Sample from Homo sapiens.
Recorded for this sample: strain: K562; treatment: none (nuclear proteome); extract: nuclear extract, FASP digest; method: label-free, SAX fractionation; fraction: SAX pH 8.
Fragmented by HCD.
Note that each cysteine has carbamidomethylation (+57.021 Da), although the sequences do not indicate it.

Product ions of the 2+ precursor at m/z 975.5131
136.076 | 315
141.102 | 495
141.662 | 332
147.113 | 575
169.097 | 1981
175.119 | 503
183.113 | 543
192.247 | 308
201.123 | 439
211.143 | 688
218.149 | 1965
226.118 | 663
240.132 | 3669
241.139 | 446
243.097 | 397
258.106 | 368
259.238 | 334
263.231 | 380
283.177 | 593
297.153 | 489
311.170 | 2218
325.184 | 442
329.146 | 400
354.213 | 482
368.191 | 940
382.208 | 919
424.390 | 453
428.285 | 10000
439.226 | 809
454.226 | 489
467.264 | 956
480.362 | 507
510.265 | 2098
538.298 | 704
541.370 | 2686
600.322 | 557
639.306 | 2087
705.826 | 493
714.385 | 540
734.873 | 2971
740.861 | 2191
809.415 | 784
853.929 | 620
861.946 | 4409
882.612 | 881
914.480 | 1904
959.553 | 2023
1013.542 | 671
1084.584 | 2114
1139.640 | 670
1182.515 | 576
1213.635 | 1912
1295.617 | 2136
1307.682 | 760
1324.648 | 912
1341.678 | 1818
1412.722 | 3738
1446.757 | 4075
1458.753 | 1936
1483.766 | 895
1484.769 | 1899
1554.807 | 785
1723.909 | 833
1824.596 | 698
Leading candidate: GAVPAAAAQEAVEEDIPIAK (prob. 0.99)
PTMs: none | Molecular formula: C85H140N22O30 | Theoretical neutral mass: 1949.0106 Da | Precursor error: +0.6 ppm | Explained intensity: 58% | Order taken from the database: G1-V3, E13-D15, P17-I18
Peak labels:
* 141.102 = int. PA-28
* 147.113 = y1
* 169.097 = int. PA
* 201.123 = y2-17
* 211.143 = int. IP
* 218.149 = y2
* 240.132 = int. PAA
* 258.106 = int. QE
* 311.170 = int. PAAA
* 325.184 = b4
* 329.146 = int. AQE
* 382.208 = int. PAAAA
* 428.285 = y4
* 467.264 = b6
* 510.265 = int. PAAAAQ
* 538.298 = b7
* 541.370 = y5
* 861.946 = y17^2
* 914.480 = y8
* 1013.542 = y9
* 1084.584 = y10
* 1213.635 = y11
* 1324.648 = y12-17
* 1341.678 = y12
* 1412.722 = y13
* 1483.766 = y14
* 1554.807 = y15